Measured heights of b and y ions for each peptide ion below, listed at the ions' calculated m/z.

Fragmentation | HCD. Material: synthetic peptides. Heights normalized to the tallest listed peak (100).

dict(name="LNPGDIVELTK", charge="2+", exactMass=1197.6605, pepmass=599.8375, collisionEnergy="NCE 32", peakList={147.113: (4, "y1"), 228.134: (19, "b2"), 248.160: (5, "y2"), 325.187: (1, "b3"), 361.245: (4, "y3"), 382.208: (1, "b4"), 486.274: (100, "y9²⁺"), 490.287: (7, "y4"), 497.235: (1, "b5"), 543.295: (1, "y10²⁺"), 589.356: (11, "y5"), 702.440: (6, "y6"), 817.467: (7, "y7"), 874.488: (18, "y8"), 971.541: (47, "y9"), 1085.584: (2, "y10")})

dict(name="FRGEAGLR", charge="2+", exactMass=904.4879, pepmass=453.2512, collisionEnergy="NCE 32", peakList={175.119: (65, "y1"), 281.143: (1, "b5²⁺"), 288.203: (2, "y2"), 304.177: (15, "b2"), 309.653: (2, "b6²⁺"), 345.224: (8, "y3"), 361.198: (1, "b3"), 366.195: (1, "b7²⁺"), 379.717: (13, "y7²⁺"), 416.262: (37, "y4"), 490.241: (20, "b4"), 545.304: (7, "y5"), 561.278: (9, "b5"), 602.326: (100, "y6"), 618.299: (57, "b6"), 731.383: (35, "b7")})

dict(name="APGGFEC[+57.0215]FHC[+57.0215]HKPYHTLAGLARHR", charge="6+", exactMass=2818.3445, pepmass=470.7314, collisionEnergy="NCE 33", peakList={169.097: (20, "b2"), 175.119: (62, "y1"), 283.140: (3, "b4"), 312.178: (9, "y2"), 355.214: (19, "y6²⁺"), 377.888: (28, "y10³⁺"), 390.733: (100, "y7²⁺"), 432.242: (8, "y11³⁺"), 447.275: (52, "y8²⁺"), 464.593: (46, "y12³⁺"), 497.799: (79, "y9²⁺"), 507.292: (11, "y13³⁺"), 552.978: (4, "y14³⁺"), 566.328: (62, "y10²⁺"), 606.322: (21, "y15³⁺"), 647.860: (22, "y11²⁺"), 652.008: (14, "y16³⁺"), 696.386: (81, "y12²⁺"), 701.031: (7, "y17³⁺"), 780.459: (5, "y7"), 797.388: (6, "y19³⁺")})

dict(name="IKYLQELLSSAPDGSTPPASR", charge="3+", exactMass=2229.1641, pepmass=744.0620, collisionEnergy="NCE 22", peakList={175.119: (1, "y1"), 242.186: (1, "b2"), 262.151: (1, "y2"), 264.150: (11, "y5²⁺"), 314.674: (1, "y6²⁺"), 333.188: (1, "y3"), 405.250: (1, "b3"), 430.241: (2, "y4"), 444.763: (3, "b7²⁺"), 492.741: (100, "y10²⁺"), 501.305: (7, "b8²⁺"), 518.334: (1, "b4"), 527.294: (27, "y5"), 544.821: (4, "b9²⁺"), 571.775: (1, "y12²⁺"), 588.337: (2, "b10²⁺"), 623.856: (6, "b11²⁺"), 628.341: (7, "y6"), 646.392: (1, "b5"), 671.833: (2, "y14²⁺"), 715.373: (4, "y7"), 728.376: (1, "y15²⁺"), 729.896: (2, "b13²⁺"), 758.406: (2, "b14²⁺"), 772.395: (7, "y8"), 775.435: (2, "b6"), 792.897: (2, "y16²⁺"), 801.922: (1, "b15²⁺"), 852.446: (2, "b16²⁺"), 856.926: (1, "y17²⁺"), 887.422: (4, "y9"), 888.519: (4, "b7"), 984.474: (46, "y10"), 995.000: (1, "y19²⁺"), 1001.603: (4, "b8"), 1055.512: (2, "y11"), 1088.635: (2, "b9"), 1142.544: (1, "y12"), 1175.667: (2, "b10"), 1246.704: (15, "b11"), 1703.885: (1, "b16")})